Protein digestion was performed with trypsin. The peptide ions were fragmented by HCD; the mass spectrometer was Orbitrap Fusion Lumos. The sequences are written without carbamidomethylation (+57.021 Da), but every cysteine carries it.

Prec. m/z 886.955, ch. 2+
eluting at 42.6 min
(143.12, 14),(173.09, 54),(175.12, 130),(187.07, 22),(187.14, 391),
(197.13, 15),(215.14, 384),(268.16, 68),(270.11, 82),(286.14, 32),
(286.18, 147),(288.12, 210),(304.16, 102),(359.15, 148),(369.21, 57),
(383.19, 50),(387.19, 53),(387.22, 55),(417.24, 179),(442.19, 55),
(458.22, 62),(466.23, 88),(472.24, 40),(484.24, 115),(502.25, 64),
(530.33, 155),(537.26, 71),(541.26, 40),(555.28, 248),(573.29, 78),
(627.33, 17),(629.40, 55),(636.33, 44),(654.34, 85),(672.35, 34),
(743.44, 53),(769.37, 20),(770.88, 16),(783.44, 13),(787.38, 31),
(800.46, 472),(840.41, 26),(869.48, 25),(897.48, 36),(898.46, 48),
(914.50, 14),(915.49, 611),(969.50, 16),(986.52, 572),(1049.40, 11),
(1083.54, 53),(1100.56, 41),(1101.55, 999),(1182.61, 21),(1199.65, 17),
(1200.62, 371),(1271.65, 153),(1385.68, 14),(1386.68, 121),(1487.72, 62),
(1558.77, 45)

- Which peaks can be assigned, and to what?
  173.09: int(AT)
175.12: y1
187.07: int(DA)
187.14: a2
197.13: b2-H2O
215.14: b2
268.16: b3-H2O
270.11: int(ATD-H2O)
286.14: int(DAV)
286.18: b3
288.12: int(ATD)
304.16: y2
359.15: int(ATDA)
369.21: b4-H2O
387.19: int(TDAV)
387.22: b4
417.24: y3
484.24: b5-H2O
502.25: b5
530.33: y4
555.28: b6-H2O
573.29: b6
629.40: y5
636.33: y12²⁺
654.34: b7-H2O
672.35: b7
743.44: y6
769.37: b8-H2O
770.88: y15-H2O²⁺
787.38: b8
800.46: y7
840.41: b9-H2O
897.48: y8-H2O
898.46: y8-NH3
915.49: y8
969.50: y9-NH3
986.52: y9
1083.54: y10-H2O
1101.55: y10
1182.61: y11-H2O
1200.62: y11
1271.65: y12
1386.68: y13
1487.72: y14
1558.77: y15

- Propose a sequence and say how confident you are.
  TLATDAVDAN[+0.9840]GNVIIER (0.99)

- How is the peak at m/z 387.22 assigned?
  Assignment for m/z 387.22: b4, i.e. the first 4 residues (TLAT), charge 1+.